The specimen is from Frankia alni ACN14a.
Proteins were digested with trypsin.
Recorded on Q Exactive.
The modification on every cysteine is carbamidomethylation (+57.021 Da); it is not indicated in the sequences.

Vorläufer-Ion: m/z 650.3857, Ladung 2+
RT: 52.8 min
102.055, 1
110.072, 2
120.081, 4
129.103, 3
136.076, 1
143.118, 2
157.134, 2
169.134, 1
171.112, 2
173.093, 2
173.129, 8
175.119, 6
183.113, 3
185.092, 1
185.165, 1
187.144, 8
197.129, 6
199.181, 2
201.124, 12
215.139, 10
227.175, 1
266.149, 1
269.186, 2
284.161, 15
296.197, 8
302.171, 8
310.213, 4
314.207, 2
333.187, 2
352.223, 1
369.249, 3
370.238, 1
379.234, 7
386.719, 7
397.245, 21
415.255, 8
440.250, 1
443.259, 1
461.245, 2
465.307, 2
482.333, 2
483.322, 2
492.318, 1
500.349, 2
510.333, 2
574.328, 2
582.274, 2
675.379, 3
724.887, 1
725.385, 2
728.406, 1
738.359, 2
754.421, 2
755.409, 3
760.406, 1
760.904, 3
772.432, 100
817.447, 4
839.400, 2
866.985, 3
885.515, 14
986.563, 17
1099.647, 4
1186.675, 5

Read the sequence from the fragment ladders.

Charge 2+ and m/z 650.3857 put the neutral mass of the precursor at 1298.757 Da.

For the y series, read from the C-terminus and start from water plus a proton (19.018):
y1 175.119: +156.101 = R
y3 333.187: +158.068 = a gap (could be A + S, or G + T, in either order)
y4 461.245: +128.058 = Q
y5 574.328: +113.083 = L/I
y6 675.379: +101.051 = T
y7 772.432: +97.053 = P
y8 885.515: +113.083 = L/I
y9 986.563: +101.048 = T
y10 1099.647: +113.084 = L/I
y11 1186.675: +87.028 = S
From: last y ion; to: whole peptide (MH+); difference: 113.09 = L/I

With a proton (1.007) as the starting point, the b ladder from the N-terminus reads:
b2 201.124: +200.117 = a gap (could be L/I + S, or T + V, in either order)
b3 314.207: +113.083 = L/I
b4 415.255: +101.048 = T

Putting the steps together: LSLTLPTLQ[158.068 Da]R. This is not a full sequence. Read L as L or I.

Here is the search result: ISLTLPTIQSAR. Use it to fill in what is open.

158.068 Da is SA, whose residues add up to 158.069.
Whole peptide: calculated 1298.756 Da, measured 1298.757.

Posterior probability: 99%
What each peak is: 173.129: a2, 175.119: y1, 183.113: b2-H2O, 187.144: internal-LT-CO, 197.129: internal-LT-H2O, 201.124: b2, 215.139: internal-LT, 284.161: internal-SLT-H2O, 296.197: b3-H2O, 302.171: internal-SLT, 314.207: b3, 333.187: y3, 386.719: y7^2, 397.245: b4-H2O, 415.255: b4, 440.250: internal-PTIQ, 443.259: y8^2, 461.245: y4, 510.333: b5-H2O, 574.328: y5, 675.379: y6, 754.421: y7-H2O, 755.409: y7-NH3, 772.432: y7, 885.515: y8, 986.563: y9, 1099.647: y10, 1186.675: y11